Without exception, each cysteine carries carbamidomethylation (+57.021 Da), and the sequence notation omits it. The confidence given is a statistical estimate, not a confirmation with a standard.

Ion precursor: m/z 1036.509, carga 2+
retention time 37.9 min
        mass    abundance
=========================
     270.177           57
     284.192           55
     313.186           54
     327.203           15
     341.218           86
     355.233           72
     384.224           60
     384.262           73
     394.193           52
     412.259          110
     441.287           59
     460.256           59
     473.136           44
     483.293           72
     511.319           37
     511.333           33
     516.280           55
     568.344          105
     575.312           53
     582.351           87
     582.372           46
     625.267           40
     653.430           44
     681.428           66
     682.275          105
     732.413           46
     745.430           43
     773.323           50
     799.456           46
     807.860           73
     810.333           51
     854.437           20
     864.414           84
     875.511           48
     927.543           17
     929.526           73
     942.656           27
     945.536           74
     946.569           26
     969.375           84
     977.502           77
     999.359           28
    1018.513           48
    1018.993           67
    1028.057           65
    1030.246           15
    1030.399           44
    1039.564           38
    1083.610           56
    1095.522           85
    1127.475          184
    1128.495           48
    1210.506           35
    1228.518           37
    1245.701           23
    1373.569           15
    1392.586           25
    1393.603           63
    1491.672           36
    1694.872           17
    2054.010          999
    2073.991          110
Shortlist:
1. AVVGIAAVYTPGYQGGDDYR, 99%
Elemental formula: C93H138N24O30
Monoisotopic mass: 2071.0011 Da
Bond coverage: 10 of 19
Precursor neutral mass: 2071.003 Da
Order not fixed by the main ion series: A1-V3, I5-A6, P11-Y13, G16-R20
Labelled peaks: 625.27 (y5), 682.28 (y6), 810.33 (y7), 1127.48 (y10), 1228.52 (y11), 270.18 (b3), 327.20 (b4), 511.32 (b6), 582.35 (b7), 681.43 (b8), 945.54 (b10), 1210.51 (y11-H2O), 1373.57 (y12-H2O), 807.86 (y15-H2O++), 864.41 (y16-H2O++), 927.54 (b10-H2O), 653.43 (a8), 313.19 (internal-GIAA), 341.22 (internal-VGIA), 355.23 (internal-IAAV)

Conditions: The biological source of the sample is Caulobacter vibrioides NA1000. Sample conditions: strain: NA1000; material: whole cells. The peptides result from digestion with trypsin. Spectra from timsTOF Pro.